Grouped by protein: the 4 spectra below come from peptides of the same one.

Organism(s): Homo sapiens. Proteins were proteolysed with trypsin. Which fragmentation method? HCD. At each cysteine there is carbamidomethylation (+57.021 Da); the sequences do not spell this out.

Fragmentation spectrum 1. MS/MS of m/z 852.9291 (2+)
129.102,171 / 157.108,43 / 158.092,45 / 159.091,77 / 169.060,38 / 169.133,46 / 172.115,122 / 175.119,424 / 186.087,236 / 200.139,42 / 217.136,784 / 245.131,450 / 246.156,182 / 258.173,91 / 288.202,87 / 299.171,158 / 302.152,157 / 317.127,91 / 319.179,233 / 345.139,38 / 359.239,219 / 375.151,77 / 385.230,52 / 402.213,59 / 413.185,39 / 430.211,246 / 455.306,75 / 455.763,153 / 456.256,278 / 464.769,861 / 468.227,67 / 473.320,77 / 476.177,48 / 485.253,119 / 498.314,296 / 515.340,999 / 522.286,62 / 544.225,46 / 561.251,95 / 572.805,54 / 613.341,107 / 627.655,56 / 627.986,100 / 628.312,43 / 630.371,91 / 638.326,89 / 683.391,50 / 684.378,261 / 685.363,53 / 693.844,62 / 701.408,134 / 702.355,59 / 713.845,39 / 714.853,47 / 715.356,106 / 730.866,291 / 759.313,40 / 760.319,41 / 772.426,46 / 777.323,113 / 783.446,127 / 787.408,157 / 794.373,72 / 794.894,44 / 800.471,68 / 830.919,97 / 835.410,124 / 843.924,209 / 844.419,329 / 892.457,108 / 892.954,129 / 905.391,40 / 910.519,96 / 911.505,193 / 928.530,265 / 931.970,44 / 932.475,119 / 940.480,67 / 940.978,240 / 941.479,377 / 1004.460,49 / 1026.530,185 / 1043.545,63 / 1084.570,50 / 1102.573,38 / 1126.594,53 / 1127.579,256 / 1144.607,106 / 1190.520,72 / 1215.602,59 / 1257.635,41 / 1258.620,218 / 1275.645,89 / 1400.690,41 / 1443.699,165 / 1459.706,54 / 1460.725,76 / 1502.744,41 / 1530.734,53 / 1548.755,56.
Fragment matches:
ion	m/z
y1	175.119
y2	246.156
y4	515.340
y5	630.371
y6	701.408
y7	800.471
y8	928.530
y8++	464.769
y9++	522.286
y10	1144.607
y10++	572.805
y11	1275.645
y11++	638.326
y12++	702.355
y13	1460.725
y13++	730.866
y14++	787.408
b2	245.131
b3	302.152
b4	430.211
b5	561.251
b7	777.323
b8	905.391
b9	1004.460
b11	1190.520
b13	1459.706
b14	1530.734
y1-H2O	157.108
y1-NH3	158.092
y3-NH3	385.230
y4-NH3	498.314
y5-NH3	613.341
y6-H2O	683.391
y6-NH3	684.378
y7-NH3	783.446
y8-H2O	910.519
y8-NH3	911.505
y8-H2O++	455.763
y8-NH3++	456.256
y9-NH3	1026.530
y10-H2O	1126.594
y10-NH3	1127.579
y11-H2O	1257.635
y11-NH3	1258.620
y12-NH3++	693.844
y13-NH3	1443.699
b4-NH3	413.185
b5-NH3	544.225
b7-H2O	759.313
a2	217.136
a14	1502.744
parent-H2O++	843.924
parent-NH3++	844.419
internal-GQ	186.087
internal-LGQ	299.171
internal-GQM	317.127
internal-TDQ	345.139
internal-QMTD	476.177
Proposed peptide: MLGQMTDQVADLRAR
Est. probability: 99%

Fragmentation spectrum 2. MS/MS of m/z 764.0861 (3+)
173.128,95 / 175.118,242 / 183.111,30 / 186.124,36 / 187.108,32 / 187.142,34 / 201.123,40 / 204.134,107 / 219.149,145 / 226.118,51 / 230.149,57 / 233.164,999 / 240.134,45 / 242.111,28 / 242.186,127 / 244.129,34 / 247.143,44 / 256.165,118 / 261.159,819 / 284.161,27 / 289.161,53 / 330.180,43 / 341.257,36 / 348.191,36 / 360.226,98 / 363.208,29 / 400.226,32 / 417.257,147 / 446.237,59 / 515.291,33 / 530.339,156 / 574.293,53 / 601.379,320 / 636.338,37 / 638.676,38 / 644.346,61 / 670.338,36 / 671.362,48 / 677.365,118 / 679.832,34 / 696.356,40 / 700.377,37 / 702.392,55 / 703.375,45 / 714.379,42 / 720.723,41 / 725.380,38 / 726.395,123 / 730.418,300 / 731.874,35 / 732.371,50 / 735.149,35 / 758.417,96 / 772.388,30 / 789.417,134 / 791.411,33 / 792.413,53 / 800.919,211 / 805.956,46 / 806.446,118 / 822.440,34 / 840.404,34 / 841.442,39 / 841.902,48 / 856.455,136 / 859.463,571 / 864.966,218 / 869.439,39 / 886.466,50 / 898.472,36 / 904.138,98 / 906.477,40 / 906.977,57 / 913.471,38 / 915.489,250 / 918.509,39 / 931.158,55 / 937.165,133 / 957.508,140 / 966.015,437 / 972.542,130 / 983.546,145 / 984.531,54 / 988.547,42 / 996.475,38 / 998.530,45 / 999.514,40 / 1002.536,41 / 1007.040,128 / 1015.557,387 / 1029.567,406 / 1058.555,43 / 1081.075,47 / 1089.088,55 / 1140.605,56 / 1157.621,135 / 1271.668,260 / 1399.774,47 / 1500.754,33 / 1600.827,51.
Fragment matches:
ion	m/z
y1	175.118
y2	289.161
y3	417.257
y4	530.339
y5	601.379
y6	730.418
y7	859.463
y8	972.542
y9	1029.567
y9++	515.291
y10	1157.621
y11	1271.668
y11++	636.338
y12	1399.774
y12++	700.377
y14	1600.827
y14++	800.919
y15++	864.966
y16++	915.489
y17++	966.015
y17+++	644.346
y18++	1015.557
y18+++	677.365
y19++	1089.088
y19+++	726.395
b2	261.159
b3	360.226
b19++	1058.555
y3-NH3	400.226
y7-H2O	841.442
y10-NH3	1140.605
y14-NH3++	792.413
y15-NH3++	856.455
y16-H2O++	906.477
y16-NH3++	906.977
y17-NH3++	957.508
y18-NH3++	1007.040
a2	233.164
parent-NH3+++	758.417
internal-VT-CO	173.128
internal-VT-H2O	183.111
internal-VT	201.123
internal-FV-CO	219.149
internal-TK	230.149
internal-LK	242.186
internal-FV	247.143
internal-FVT-H2O	330.180
internal-FVT	348.191
Proposed peptide: IFVTTKNSKNQGIEEALKNR
Est. probability: 99%

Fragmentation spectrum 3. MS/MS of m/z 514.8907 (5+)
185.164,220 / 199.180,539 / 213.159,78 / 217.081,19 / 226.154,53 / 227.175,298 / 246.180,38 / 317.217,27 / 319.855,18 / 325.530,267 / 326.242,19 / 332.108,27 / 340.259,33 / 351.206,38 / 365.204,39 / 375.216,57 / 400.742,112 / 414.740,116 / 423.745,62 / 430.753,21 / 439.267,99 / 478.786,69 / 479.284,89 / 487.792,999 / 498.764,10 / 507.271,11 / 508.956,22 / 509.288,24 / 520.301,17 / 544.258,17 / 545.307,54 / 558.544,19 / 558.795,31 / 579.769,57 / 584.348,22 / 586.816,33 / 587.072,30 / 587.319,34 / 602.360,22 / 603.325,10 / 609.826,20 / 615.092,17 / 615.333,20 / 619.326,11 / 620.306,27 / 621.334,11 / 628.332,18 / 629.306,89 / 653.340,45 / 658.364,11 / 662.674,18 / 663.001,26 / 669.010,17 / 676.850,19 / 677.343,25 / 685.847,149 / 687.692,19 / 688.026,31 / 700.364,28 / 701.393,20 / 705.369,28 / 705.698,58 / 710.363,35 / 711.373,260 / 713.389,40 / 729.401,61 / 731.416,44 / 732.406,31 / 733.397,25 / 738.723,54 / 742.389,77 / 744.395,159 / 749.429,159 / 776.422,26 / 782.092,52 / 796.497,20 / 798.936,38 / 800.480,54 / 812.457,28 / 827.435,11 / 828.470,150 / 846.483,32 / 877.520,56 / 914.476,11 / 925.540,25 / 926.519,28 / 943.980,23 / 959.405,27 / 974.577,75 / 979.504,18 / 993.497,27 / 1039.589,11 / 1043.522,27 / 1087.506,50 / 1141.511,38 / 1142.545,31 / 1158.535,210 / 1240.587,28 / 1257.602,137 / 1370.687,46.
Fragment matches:
ion	m/z
y2	246.180
y3	317.217
y5	602.360
y6	749.429
y6++	375.216
y7	877.520
y7++	439.267
y8	974.577
y8++	487.792
y8+++	325.530
y9++	545.307
y10++	609.826
y11++	653.340
y12++	710.363
y17+++	687.692
y18+++	711.373
y19+++	744.395
y20+++	782.092
b2	227.175
b3	340.259
b14++	798.936
y5-H2O	584.348
y6-H2O	731.416
y6-NH3	732.406
y7-NH3++	430.753
y8-H2O++	478.786
a2	199.180
internal-LV-CO	185.164
internal-LV	213.159
internal-SE	217.081
internal-PK	226.154
internal-LLV	326.242
internal-SED	332.108
internal-PKFRE	658.364
internal-PKFREA	729.401
y17+++ isotope	688.026
Proposed peptide: ILLVAKREVENSEDPKFREAVK
Est. probability: 99%

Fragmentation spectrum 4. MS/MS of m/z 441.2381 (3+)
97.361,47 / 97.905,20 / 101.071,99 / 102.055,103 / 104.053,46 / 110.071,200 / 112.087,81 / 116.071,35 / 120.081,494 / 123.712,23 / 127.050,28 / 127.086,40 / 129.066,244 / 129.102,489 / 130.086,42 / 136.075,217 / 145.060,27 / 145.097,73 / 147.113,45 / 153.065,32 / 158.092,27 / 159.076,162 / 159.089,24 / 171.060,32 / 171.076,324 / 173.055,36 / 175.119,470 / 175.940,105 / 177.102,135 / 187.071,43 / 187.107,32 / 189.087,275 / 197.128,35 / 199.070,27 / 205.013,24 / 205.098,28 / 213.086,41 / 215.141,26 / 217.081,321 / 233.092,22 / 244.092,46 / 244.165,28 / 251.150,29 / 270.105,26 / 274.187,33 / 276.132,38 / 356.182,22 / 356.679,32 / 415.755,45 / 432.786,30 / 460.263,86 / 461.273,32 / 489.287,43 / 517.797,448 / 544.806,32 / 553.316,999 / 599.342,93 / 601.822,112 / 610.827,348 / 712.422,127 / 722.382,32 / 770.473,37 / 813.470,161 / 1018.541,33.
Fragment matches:
ion	m/z
y1	175.119
y2	274.187
y3	460.263
y6++	415.755
y7++	489.287
y8++	517.797
y9++	553.316
y10++	610.827
b2	217.081
y1-NH3	158.092
y4-NH3	599.342
y5-NH3	712.422
y6-NH3	813.470
y9-NH3++	544.806
y10-H2O++	601.822
b2-H2O	199.070
b3-H2O	270.105
a2	189.087
internal-AG-CO	101.071
internal-AG	129.066
internal-DA-CO	159.076
internal-GF-CO	177.102
internal-DA	187.071
internal-GF	205.098
internal-DAG	244.092
internal-AGF	276.132
imm. R-NH3	112.087
imm. F	120.081
imm. W	159.089
Proposed peptide: TDAGFTLRWVR
Est. probability: 99%

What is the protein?
Vinculin (VCL, P18206).

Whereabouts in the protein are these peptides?
IFVTTKNSKNQGIEEALKNR (211-230), MLGQMTDQVADLRAR (327-341), ILLVAKREVENSEDPKFREAVK (763-784), TDAGFTLRWVR (1118-1128).

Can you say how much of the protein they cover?
6% coverage, from 68 of 1134 residues.